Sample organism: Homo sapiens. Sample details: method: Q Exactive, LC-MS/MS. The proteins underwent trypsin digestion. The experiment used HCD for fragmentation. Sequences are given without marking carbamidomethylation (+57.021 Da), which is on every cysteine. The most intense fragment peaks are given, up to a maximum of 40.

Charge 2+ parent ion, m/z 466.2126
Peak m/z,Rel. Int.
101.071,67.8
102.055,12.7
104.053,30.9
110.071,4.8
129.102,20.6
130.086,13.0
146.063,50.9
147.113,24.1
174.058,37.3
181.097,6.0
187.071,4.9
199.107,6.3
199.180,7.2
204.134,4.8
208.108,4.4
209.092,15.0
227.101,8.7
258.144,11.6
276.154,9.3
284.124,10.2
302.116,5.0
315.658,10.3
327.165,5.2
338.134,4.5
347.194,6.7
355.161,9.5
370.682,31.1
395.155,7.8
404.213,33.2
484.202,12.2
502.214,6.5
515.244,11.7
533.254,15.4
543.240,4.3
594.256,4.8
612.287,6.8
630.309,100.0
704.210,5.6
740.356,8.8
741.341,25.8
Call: (ac)-MQPEGAEK
ID confidence: secure
Also possible: none
Monoisotopic mass: 930.4117 Da; Precursor error: -1.1 ppm; Matched intensity: 89%; Backbone bonds with an ion: 7 of 7; Protein: Aquaporin-9 (AQP9, O43315); Species: Homo sapiens; Precursor neutral mass: 930.411 Da; Residues whose order the peaks leave open: none
Identified fragments: 147.11 is y1, 276.15 is y2, 347.19 is y3, 404.21 is y4, 533.25 is y5, 630.31 is y6, 315.66 is y6++, 174.06 is b1, 302.12 is b2, 129.10 is y1-H2O, 130.09 is y1-NH3, 258.14 is y2-H2O, 515.24 is y5-H2O, 740.36 is y7-H2O, 741.34 is y7-NH3, 370.68 is y7-H2O++, 146.06 is a1, 187.07 is EG internal, 199.11 is PE-CO internal, 209.09 is PE-H2O internal, 227.10 is PE internal, 284.12 is PEG internal, 355.16 is QPE internal, 484.20 is PEGAE internal, 101.07 is imm Q, 102.06 is imm E, 104.05 is imm M